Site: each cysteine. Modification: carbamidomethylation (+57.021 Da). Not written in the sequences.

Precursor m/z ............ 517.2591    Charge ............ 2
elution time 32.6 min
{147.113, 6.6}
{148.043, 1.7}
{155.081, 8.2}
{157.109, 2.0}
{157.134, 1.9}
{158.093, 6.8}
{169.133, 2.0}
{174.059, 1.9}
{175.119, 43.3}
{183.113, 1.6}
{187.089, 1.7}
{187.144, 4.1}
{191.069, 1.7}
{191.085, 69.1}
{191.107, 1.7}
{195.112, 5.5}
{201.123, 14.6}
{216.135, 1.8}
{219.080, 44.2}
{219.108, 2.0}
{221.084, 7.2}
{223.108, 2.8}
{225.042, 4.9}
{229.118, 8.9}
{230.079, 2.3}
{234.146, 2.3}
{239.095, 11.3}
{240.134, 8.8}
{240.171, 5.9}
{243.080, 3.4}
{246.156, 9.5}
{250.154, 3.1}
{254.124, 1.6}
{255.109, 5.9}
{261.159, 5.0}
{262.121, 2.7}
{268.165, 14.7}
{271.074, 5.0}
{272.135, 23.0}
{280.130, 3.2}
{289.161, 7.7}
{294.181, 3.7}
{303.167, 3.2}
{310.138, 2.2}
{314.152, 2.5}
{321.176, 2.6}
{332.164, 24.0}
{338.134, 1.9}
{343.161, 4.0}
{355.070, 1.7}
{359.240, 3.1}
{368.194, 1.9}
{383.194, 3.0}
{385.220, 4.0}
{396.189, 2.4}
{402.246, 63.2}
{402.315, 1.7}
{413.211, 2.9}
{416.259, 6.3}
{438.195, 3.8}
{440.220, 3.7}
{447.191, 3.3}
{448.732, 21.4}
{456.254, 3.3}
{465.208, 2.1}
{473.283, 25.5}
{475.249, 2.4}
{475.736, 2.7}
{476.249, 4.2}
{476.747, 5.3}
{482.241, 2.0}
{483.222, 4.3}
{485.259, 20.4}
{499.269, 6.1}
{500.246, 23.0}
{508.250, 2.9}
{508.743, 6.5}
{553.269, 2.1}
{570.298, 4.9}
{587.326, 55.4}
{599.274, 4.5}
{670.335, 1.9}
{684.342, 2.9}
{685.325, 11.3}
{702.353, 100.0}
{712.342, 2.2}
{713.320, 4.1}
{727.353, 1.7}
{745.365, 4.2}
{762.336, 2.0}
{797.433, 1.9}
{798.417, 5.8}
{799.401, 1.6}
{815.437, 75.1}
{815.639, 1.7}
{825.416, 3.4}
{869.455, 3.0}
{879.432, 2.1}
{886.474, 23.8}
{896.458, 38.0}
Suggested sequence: M(+15.99)ALDNGGLAR (99%)
Modified residues: oxidation on M1
Elemental formula: C41H72N14O15S
Calculated mass: 1032.5022 Da
Precursor error: +1.4 ppm
Matched intensity: 62%
Backbone bonds with an ion: 9 of 9
Organism: Mus musculus
Neutral mass: 1032.504 Da
Identified fragments: b2-CH4SO = 155.081, y1-H2O = 157.109, y1-NH3 = 158.093, y1 = 175.119, a2 = 191.085, int(LD-CO) = 201.123, b2 = 219.080, int(LD) = 229.118, int(DN) = 230.079, y2 = 246.156, b3-CH4SO = 268.165, b3-H2O = 314.152, b3 = 332.164, int(LDN) = 343.161, y3 = 359.240, b4-CH4SO = 383.194, y4 = 416.259, b4 = 447.191, y5-NH3 = 456.254, y5 = 473.283, precursor-CH4SO++ = 485.259, precursor-H2O++ = 508.250, precursor-NH3++ = 508.743, y6-NH3 = 570.298, y6 = 587.326, y7-H2O = 684.342, y7-NH3 = 685.325, y7 = 702.353, y8-H2O = 797.433, y8-NH3 = 798.417, y8 = 815.437, y9-NH3 = 869.455, y9 = 886.474

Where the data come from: Organism(s): Mus musculus. Recorded for this sample: genotype: wild type; material: platelet releasate; treatment: thrombin 0.5 U/ml; time: 5 min; sex: male. The enzyme used for digestion was trypsin. Fragmentation: HCD; instrument: Q Exactive HF.